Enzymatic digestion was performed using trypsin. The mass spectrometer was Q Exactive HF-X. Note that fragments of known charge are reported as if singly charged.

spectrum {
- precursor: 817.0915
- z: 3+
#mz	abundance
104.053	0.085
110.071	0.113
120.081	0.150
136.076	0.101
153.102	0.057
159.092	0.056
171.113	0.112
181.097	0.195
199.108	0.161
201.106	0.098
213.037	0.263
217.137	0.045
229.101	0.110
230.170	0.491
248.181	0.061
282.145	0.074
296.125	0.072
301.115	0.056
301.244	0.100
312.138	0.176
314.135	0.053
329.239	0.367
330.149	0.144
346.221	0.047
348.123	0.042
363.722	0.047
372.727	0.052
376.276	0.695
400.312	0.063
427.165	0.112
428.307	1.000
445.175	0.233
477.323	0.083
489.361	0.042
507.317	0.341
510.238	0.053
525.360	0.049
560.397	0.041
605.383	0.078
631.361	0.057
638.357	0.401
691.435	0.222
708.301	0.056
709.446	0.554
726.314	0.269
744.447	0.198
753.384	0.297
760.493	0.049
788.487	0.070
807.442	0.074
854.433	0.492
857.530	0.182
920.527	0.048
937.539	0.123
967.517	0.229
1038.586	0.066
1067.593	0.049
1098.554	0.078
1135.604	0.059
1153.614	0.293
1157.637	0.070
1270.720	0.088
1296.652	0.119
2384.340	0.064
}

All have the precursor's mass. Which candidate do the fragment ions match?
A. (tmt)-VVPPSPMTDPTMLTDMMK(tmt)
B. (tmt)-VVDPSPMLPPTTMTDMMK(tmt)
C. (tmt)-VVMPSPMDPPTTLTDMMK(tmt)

Final answer: A, (tmt)-VVPPSPMTDPTMLTDMMK(tmt). Per candidate, the matched b and y ions number 15 for A, 7 for B and 8 for C.

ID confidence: 0.99
Assignments: 104.05 = imm M, 171.11 = int PT-CO, 181.10 = int PT-H2O, 199.11 = int PT, 201.11 = int PM-CO, 229.10 = int PM, 230.17 = whole tag, 282.15 = int PPS, 296.13 = int TDP-H2O, 301.24 = a1, 312.14 = int PMT-H2O, 314.14 = int TDP, 329.24 = b1, 330.15 = int PMT, 348.12 = int MTD, 376.28 = y1, 400.31 = a2, 428.31 = b2, 445.18 = int PMTD, 507.32 = y2, 510.24 = int PPSPM, 525.36 = b3, 638.36 = y3, 691.44 = b5-H2O, 709.45 = b5, 753.38 = y4, 788.49 = b6-H2O, 854.43 = y5, 937.54 = b7, 967.52 = y6, 1038.59 = b8, 1098.55 = y7, 1135.60 = b9-H2O, 1153.61 = b9, 1296.65 = y9